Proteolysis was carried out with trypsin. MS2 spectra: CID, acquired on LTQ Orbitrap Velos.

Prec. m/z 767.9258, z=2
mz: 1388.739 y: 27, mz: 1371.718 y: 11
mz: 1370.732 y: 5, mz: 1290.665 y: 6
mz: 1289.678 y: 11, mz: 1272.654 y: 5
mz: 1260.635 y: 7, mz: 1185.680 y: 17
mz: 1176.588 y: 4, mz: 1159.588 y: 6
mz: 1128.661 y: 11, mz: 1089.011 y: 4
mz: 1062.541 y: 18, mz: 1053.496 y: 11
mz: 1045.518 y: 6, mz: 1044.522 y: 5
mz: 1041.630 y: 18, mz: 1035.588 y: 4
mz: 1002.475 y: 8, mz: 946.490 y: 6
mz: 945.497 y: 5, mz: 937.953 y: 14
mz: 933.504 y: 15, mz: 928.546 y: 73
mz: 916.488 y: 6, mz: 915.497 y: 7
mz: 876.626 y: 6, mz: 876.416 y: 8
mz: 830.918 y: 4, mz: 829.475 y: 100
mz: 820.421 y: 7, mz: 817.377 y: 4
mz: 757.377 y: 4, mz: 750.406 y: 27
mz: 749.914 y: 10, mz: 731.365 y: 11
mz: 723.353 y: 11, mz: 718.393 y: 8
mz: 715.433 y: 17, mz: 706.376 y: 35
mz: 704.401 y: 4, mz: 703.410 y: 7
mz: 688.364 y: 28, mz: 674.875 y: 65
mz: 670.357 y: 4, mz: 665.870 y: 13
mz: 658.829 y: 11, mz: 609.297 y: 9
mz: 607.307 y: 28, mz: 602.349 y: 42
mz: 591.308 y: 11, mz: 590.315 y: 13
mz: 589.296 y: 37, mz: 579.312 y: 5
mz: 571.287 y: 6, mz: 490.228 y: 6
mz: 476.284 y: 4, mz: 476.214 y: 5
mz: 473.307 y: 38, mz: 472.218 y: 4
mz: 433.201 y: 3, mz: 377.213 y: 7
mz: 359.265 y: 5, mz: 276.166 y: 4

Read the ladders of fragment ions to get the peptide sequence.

Since the precursor at m/z 767.9258 has charge 2+, its neutral mass is 1533.837 Da.

y ions, from the C-terminus, starting at water plus a proton (19.018):
y 359.265: +340.247 = a stretch that the mass alone does not identify
y 473.307: +114.042 = N
y 602.349: +129.042 = E
y 715.433: +113.084 = L/I
y 829.475: +114.042 = N
y 928.546: +99.071 = V
y 1041.630: +113.084 = L/I
y 1128.661: +87.031 = S
y 1185.680: +57.019 = G
From the last y ion to the whole peptide (MH+): 349.16 = a stretch that the mass alone does not identify

b series | from N-terminus | start H+ (1.007):
b 607.307: +606.300 = a stretch that the mass alone does not identify
b 706.376: +99.069 = V
b 820.421: +114.045 = N
b 933.504: +113.083 = L/I
b 1062.541: +129.037 = E
b 1176.588: +114.047 = N
b 1289.678: +113.090 = L/I
b 1388.739: +99.061 = V
From the last b ion to the whole peptide (MH+ - H2O): 128.09 = K

Reading, N- to C-terminus: <gap 349.16>GSLVNLENLVK (unresolved stretches are given as masses). Mass does not tell L from I, so L stands for either.

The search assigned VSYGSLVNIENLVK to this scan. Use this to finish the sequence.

349.16 Da is VSY, whose residues add up to 349.164.
Calculated mass 1533.840 Da; observed 1533.837 Da.

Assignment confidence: confident, 99%
Ion assignments:
359.265  y3+
473.307  y4+
476.214  b5-H2O+
579.312  a6+
589.296  b6-H2O+
602.349  y5+
607.307  b6+
665.870  y12-H2O++
674.875  y12++
688.364  b7-H2O+
706.376  b7+
715.433  y6+
718.393  y13++
820.421  b8+
829.475  y7+
915.497  b9-H2O+
928.546  y8+
933.504  b9+
1041.630  y9+
1045.518  b10-NH3+
1062.541  b10+
1128.661  y10+
1176.588  b11+
1185.680  y11+
1272.654  b12-NH3+
1289.678  b12+
1370.732  b13-H2O+
1371.718  b13-NH3+
1388.739  b13+